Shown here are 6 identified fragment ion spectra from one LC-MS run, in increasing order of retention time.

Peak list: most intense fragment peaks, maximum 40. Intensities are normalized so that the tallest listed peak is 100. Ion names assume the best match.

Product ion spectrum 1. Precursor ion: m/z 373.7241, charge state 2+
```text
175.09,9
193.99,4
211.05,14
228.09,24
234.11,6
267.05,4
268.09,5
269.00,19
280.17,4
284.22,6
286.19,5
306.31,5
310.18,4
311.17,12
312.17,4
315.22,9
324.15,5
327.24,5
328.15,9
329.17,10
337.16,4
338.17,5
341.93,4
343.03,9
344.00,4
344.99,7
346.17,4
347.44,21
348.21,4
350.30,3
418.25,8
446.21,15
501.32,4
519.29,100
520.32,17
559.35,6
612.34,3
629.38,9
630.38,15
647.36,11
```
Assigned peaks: 234.11 -> y2 +SK, 418.25 -> y4 +AL, 519.29 -> y5 +T, 647.36 -> y6 +Q, 324.15 -> y6++, 228.09 -> b2 +VQ, 329.17 -> b3 +T, 501.32 -> y5-H2O, 629.38 -> y6-H2O, 630.38 -> y6-NH3, 315.22 -> y6-H2O++, 211.05 -> b2-NH3, 311.17 -> b3-H2O, 520.32 -> y5 iso1
Best hit: VQTALSK - 99%
Mass error: +0.3 ppm
Explained intensity: 59%
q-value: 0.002
Precursor neutral mass: 745.434 Da
Residues whose order the peaks leave open: A4-L5, S6-K7

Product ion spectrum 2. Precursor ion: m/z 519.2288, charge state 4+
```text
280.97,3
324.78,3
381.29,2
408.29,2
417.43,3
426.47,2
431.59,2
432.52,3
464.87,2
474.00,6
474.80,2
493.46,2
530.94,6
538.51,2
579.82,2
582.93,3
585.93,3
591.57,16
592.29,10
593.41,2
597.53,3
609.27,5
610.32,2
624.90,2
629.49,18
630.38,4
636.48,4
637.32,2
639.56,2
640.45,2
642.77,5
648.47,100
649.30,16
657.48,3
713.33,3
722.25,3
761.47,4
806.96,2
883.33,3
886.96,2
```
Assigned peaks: 591.57 -> y4, 761.47 -> y6 +IG, 530.94 -> y9++ +PTT, 629.49 -> y17+++, 657.48 -> b13++, 648.47 -> y5 or b6
Best hit: MGIC(cam)GEHGGDPTTIGFC(cam)HK - 99%
Mass error: -0.3 ppm
Explained intensity: 57%
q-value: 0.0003
Precursor neutral mass: 2072.886 Da
Residues whose order the peaks leave open: M1-G2, I3-D10, P11-T13, I14-G15, F16-K19

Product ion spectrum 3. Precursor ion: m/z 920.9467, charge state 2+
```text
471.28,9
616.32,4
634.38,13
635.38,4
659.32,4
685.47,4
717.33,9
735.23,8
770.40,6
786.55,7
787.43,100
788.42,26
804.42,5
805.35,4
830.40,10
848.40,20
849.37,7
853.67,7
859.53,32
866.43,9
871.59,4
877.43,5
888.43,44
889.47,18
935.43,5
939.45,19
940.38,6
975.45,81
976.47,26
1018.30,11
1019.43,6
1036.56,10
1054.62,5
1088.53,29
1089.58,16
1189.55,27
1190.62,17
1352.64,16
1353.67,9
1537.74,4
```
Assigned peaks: 787.43 -> y7, 888.43 -> y8 +T, 975.45 -> y9 +S, 1088.53 -> y10 +L, 1189.55 -> y11 +T, 1352.64 -> y12 +Y, 1537.74 -> y15 +GGA, 866.43 -> b9, 1054.62 -> b11 +ST, 770.40 -> y7-NH3, 471.28 -> b6-H2O, 735.23 -> b8-H2O, 848.40 -> b9-H2O, 935.43 -> b10-H2O, 1036.56 -> b11-H2O, 788.42 -> y7 iso1, 889.47 -> y8 iso1, 976.47 -> y9 iso1, 1089.58 -> y10 iso1, 1190.62 -> y11 iso1, 1353.67 -> y12 iso1
Best hit: TMAGGAYTLSTPNNSTVR - 90%
Mass error: +0.2 ppm
Explained intensity: 75%
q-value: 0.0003
Precursor neutral mass: 1839.879 Da
Residues whose order the peaks leave open: T1-A3, G4-A6, P12-R18

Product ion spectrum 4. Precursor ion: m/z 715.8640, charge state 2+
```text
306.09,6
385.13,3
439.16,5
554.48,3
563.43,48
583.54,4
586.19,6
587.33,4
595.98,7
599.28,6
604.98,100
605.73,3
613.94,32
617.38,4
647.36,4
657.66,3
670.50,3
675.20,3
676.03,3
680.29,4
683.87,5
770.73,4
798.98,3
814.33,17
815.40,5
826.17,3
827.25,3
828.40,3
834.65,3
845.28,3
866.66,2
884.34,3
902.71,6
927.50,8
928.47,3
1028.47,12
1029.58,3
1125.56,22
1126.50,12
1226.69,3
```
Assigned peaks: 439.16 -> y3 +YEK, 586.19 -> y4 +F, 814.33 -> y6 +VE, 927.50 -> y7 +L, 1028.47 -> y8 +T, 1125.56 -> y9 +P, 563.43 -> y9++, 1226.69 -> y10 +T, 613.94 -> y10++, 306.09 -> b3 +GFT, 617.38 -> b6 +PTL, 845.28 -> b8 +VE, 604.98 -> y10-H2O++, 385.13 -> b4-H2O, 599.28 -> b6-H2O, 815.40 -> y6 iso1, 928.47 -> y7 iso1, 1029.58 -> y8 iso1, 1126.50 -> y9 iso1
Best hit: GFTPTLVEFYEK - 99%
Mass error: +0.4 ppm
Explained intensity: 80%
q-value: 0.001
Precursor neutral mass: 1429.713 Da
Residues whose order the peaks leave open: G1-F2, V7-E8, Y10-K12

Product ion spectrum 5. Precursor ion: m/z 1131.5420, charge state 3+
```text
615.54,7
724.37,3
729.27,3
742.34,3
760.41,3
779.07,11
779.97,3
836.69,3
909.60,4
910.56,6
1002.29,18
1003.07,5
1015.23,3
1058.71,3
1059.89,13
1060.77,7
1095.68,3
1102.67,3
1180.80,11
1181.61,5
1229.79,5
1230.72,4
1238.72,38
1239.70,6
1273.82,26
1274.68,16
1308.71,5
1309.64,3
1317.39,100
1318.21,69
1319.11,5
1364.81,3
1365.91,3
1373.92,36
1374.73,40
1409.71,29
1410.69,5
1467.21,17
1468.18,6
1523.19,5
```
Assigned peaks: 615.54 -> y11++, 1002.29 -> y18++, 1059.89 -> y19++ +D, 1180.80 -> y21++ +EI, 1273.82 -> y23++ +AD, 1317.39 -> y24++ +S, 1373.92 -> y25++ +L, 1467.21 -> y27++ +DA, 760.41 -> b8, 1364.81 -> y25-H2O++, 742.34 -> b8-H2O, 779.07 -> y14++ or b16-H2O++
Best hit: TGSSQDALSADEIDALFDVLDRENTGSIPAER - 90%
Mass error: +0.8 ppm
Explained intensity: 46%
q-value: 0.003
Precursor neutral mass: 3391.604 Da
Residues whose order the peaks leave open: T1-Q5, D6-A7, A10-D11, E12-I13, A15-D21, R22-R32

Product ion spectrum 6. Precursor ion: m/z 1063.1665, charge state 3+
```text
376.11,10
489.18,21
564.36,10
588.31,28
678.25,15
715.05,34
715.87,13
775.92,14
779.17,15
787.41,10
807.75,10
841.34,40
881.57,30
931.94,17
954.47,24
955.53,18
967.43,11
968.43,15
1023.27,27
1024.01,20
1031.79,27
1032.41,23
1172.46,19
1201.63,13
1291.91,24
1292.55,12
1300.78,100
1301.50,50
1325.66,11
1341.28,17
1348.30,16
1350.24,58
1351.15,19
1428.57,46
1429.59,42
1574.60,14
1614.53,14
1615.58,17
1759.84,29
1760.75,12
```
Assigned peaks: 564.36 -> y5, 678.25 -> y6 +N, 841.34 -> y7 +Y, 954.47 -> y8 +I, 1428.57 -> y12, 715.05 -> y12++, 807.75 -> y14++ +GE, 881.57 -> y15++ +F, 931.94 -> y16++ +T, 967.43 -> y17++ +A, 1024.01 -> y18++ +L, 1201.63 -> y21++ +PEE, 1300.78 -> y23++ +PT, 1350.24 -> y24++ +V, 376.11 -> b3 +DM(ox)L, 489.18 -> b4 +I, 588.31 -> b5 +V, 1325.66 -> b12, 787.41 -> b14++ +TF, 1759.84 -> b16 +GE, 1348.30 -> b24++, 1341.28 -> y24-H2O++, 955.53 -> y8 iso1, 1429.59 -> y12 iso1, 1760.75 -> b16 iso1
Best hit: DM(ox)LIVPTPEELATFGEPDYVIYNAGEC(cam)K - 99%
Mass error: -0.0 ppm
Explained intensity: 68%
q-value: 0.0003
Precursor neutral mass: 3186.478 Da
Residues whose order the peaks leave open: D1-L3, P6-T7, P8-E10, G15-E16, P17-V20, G25-K28

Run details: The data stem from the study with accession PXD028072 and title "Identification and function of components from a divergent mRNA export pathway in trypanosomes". Species of origin: Trypanosoma cruzi Dm28c. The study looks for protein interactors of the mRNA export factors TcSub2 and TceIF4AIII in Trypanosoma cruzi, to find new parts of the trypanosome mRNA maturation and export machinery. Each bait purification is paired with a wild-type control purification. Conditions of this sample: strain: Dm28c; treatment: pull-down bait TcSub2. Digestion of the proteins employed trypsin. Tandem mass spectra were obtained on LTQ Orbitrap XL ETD. Fragment m/z values are accurate only to about 0.5.